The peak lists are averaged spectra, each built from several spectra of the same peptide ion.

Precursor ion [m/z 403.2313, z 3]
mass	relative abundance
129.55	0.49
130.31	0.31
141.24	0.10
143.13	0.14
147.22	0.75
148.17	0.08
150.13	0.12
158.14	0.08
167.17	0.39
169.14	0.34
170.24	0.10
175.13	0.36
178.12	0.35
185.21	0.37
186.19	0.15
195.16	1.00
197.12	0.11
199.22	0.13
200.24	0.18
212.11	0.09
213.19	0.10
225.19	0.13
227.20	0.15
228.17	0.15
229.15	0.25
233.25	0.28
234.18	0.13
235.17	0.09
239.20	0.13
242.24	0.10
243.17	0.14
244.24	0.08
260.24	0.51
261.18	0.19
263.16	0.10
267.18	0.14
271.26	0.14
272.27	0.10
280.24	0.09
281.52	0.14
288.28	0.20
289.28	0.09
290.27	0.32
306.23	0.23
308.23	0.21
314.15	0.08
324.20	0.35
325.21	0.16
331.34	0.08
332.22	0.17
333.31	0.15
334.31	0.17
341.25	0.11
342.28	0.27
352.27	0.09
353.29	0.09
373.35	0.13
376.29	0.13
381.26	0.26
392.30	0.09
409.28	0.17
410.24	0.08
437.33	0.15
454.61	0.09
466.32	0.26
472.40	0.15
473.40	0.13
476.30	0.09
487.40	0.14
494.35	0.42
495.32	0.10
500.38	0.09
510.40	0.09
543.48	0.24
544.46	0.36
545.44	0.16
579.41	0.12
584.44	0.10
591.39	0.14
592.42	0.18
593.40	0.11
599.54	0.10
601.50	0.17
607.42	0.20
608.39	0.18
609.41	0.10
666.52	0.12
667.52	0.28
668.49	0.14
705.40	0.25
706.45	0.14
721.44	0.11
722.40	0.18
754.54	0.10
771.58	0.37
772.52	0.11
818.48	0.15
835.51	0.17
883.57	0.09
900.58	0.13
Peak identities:
147.22	y1
260.24	y2
373.35	y3
487.40	y4
601.50	y5
771.58	y7
900.58	y8
308.23	b3
437.33	b4
494.35	b5
607.42	b6
721.44	b7
835.51	b8
242.24	y2-H2O
290.27	b3-H2O
280.24	a3
495.32	b5 iso1
772.52	y7 iso1
Top hit: IGHEGLNNLLK [firm, 99%]
PTMs: none | Protein: Inosine triphosphate pyrophosphatase (B6TNW8) | Position in protein: 95-105 | Order not fixed by the main ion series: I1-H3

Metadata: Organism of origin: Zea mays. Fragmented by HCD. Expect fragment mass errors of up to 0.5 m/z.